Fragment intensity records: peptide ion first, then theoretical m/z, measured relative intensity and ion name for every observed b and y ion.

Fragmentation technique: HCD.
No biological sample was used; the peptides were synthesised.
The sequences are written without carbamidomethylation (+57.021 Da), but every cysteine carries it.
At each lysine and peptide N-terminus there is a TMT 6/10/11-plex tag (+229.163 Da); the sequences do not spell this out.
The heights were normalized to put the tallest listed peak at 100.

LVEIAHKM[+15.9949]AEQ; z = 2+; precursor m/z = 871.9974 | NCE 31
147.076 3 y1
343.254 100 b1
442.323 65 b2
571.365 100 b3
586.818 3 y8^2
625.405 76 b7^2
684.449 61 b4
698.923 22 b8^2
700.874 3 y10^2
734.442 16 b9^2
755.486 71 b5
798.963 61 b10^2
851.449 19 y5
892.545 27 b6
988.508 21 y6
1059.545 17 y7
1172.630 6 y8
1249.803 3 b7
1301.672 10 y9
1400.740 13 y10

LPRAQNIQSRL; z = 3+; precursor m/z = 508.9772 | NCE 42
132.102 13 y1
288.203 6 y2
298.708 19 b3^2
334.226 7 b4^2
343.254 100 b1
375.235 19 y3
398.256 14 b5^2
440.307 3 b2
455.277 74 b6^2
503.294 56 y4
511.819 30 b7^2
575.848 39 b8^2
591.839 35 y10^2
616.378 18 y5
619.364 23 b9^2
667.445 8 b4
730.421 18 y6
858.479 9 y7
909.547 5 b6
929.516 15 y8

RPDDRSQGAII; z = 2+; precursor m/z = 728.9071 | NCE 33
245.186 3 y2
386.271 63 b1
435.243 8 b5^2
478.759 3 b6^2
542.788 10 b7^2
571.299 8 b8^2
598.351 97 b3
606.818 31 b9^2
663.360 68 b10^2
713.378 59 b4
744.436 69 y7
859.463 100 y8
1071.543 58 y10

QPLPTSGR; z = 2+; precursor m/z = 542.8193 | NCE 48
175.119 50 y1
232.140 11 y2
259.140 9 y5^2
319.172 6 y3
358.229 100 b1
420.220 3 y4
455.282 16 b2
517.273 30 y5
568.366 27 b3
630.357 4 y6
727.410 50 y7

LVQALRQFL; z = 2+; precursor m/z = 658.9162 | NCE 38
132.102 12 y1
279.170 27 y2
343.254 100 b1
407.229 5 y3
442.323 57 b2
455.805 93 b6^2
519.835 32 b7^2
563.330 14 y4
570.381 60 b3
593.369 33 b8^2
641.418 99 b4
676.414 11 y5
747.451 20 y6
754.502 46 b5
875.510 39 y7
910.604 7 b6
974.578 68 y8

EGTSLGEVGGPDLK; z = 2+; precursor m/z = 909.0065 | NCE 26
359.213 12 b1
376.276 27 y1
416.234 3 b2
489.360 100 y2
517.282 12 b3
604.314 9 b4
701.440 10 y4
717.398 21 b5
758.461 18 y5
774.419 4 b6
815.482 41 y6
903.462 30 b7
914.551 30 y7
1002.531 41 b8
1043.593 4 y8
1059.552 12 b9
1100.615 22 y9
1116.573 14 b10
1300.731 5 y11
1328.653 85 b12
1441.737 17 b13
1458.800 10 y13

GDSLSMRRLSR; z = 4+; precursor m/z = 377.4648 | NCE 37
175.119 21 y1
262.151 8 y2
266.172 5 y4^2
273.497 3 y6^3
287.192 17 b1
302.508 2 y7^3
340.203 3 y8^3
369.213 34 y9^3
375.235 11 y3
378.208 2 b8^3
402.219 100 b2
407.556 4 y10^3
409.743 1 y6^2
453.259 6 y7^2
489.251 63 b3
509.801 1 y8^2
553.317 3 y9^2
602.335 9 b4
689.367 3 b5

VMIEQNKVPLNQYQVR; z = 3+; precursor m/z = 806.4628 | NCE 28
175.119 15 y1
274.187 2 y2
329.239 22 b1
402.246 2 y3
460.279 8 b2
509.277 4 y8^2
565.309 2 y4
573.363 6 b3
651.386 39 b7^2
693.368 2 y5
700.920 100 b8^2
702.406 10 b4
737.441 3 y10^2
749.447 1 b9^2
794.462 5 y11^2
830.464 2 b5
858.491 12 y12^2
863.010 3 b11^2
920.495 1 y7
923.013 4 y13^2
927.040 5 b12^2
944.507 2 b6
979.555 5 y14^2
1008.571 3 b13^2
1017.548 31 y8
1045.075 14 y15^2
1072.601 5 b14^2
1116.616 5 y9
1122.135 5 b15^2
1400.834 1 b8

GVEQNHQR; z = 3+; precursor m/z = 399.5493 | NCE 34
175.119 40 y1
220.622 35 y3^2
287.192 38 b1
303.178 66 y2
386.260 94 b2
440.236 59 y3
447.735 9 b6^2
515.303 100 b3
554.279 45 y4
643.361 39 b4
682.338 12 y5
757.404 27 b5

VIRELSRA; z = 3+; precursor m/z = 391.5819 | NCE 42
246.156 6 y2
299.716 20 b3^2
329.239 100 b1
333.188 30 y3
364.237 18 b4^2
366.212 2 y6^2
420.779 6 b5^2
422.754 9 y7^2
442.323 25 b2
446.272 27 y4
464.295 11 b6^2
542.345 3 b7^2
575.315 22 y5